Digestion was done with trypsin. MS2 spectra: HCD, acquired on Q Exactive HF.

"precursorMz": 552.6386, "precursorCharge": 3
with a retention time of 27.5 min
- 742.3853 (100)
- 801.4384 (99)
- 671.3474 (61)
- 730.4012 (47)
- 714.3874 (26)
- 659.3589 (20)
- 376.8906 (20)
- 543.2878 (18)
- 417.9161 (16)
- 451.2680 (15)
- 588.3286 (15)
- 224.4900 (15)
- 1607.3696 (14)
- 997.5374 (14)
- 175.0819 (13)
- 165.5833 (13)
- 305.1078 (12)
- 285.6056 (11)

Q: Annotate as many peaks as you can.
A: {"y3": 451.2680, "y4": 588.3286, "y5": 659.3589, "y6": 730.4012, "y7": 801.4384, "b5": 543.2878, "b7": 671.3474, "b8": 742.3853, "b11": 997.5374, "a8": 714.3874}

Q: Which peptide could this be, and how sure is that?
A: REASVAGAIAAAHYIR
How sure: confident
Competing matches: none

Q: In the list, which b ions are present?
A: b5, b7, b8 and b11.

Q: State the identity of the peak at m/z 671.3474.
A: m/z 671.3474 is due to b7, that is, the first 7 residues (REASVAG), charge 1+.